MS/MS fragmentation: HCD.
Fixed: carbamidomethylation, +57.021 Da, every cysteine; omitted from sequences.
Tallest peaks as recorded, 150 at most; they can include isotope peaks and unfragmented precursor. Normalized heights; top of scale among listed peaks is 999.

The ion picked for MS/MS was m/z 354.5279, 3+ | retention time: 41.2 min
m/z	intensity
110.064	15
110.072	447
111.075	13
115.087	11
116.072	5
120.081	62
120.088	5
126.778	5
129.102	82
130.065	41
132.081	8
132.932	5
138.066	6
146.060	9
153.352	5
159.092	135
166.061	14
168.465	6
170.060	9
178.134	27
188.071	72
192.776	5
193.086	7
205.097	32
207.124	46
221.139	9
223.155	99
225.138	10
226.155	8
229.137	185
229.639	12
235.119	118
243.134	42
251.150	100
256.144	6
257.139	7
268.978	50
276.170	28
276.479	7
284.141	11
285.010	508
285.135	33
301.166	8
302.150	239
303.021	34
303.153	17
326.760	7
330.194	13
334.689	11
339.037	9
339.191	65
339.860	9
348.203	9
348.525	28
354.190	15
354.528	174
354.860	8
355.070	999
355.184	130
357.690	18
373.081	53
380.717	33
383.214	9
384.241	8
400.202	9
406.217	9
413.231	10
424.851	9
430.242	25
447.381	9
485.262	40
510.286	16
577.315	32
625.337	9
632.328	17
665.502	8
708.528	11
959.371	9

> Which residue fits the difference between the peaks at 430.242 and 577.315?
Between the peaks lies a gap of 147.073, matching phenylalanine (F), for which the residue mass is 147.068.

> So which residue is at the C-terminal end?
It is tryptophan (W).

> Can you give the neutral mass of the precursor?
That works out to 1060.562 Da: (m/z − 1.00728) × 3.

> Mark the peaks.
- 110.072: immonium H
- 111.075: immonium H isotope
- 120.081: immonium F
- 159.092: immonium W
- 205.097: y1
- 207.124: PH-CO internal
- 223.155: a2
- 226.155: KP internal
- 235.119: PH internal
- 243.134: b4 2+
- 251.150: b2
- 257.139: HF-CO internal
- 276.170: FK internal
- 284.141: y2-H2O
- 285.135: HF internal
- 302.150: y2
- 303.153: y2 isotope
- 330.194: b3-H2O
- 348.203: b3
- 348.525: parent-H2O 3+
- 354.528: parent 3+
- 354.860: parent 3+ isotope
- 357.690: y5 2+
- 380.717: b6 2+
- 406.217: y6 2+
- 413.231: HFK internal
- 430.242: y3
- 485.262: b4
- 510.286: PHFK internal
- 577.315: y4
- 632.328: b5

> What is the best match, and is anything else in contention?
1) HLPHFKPW: near certain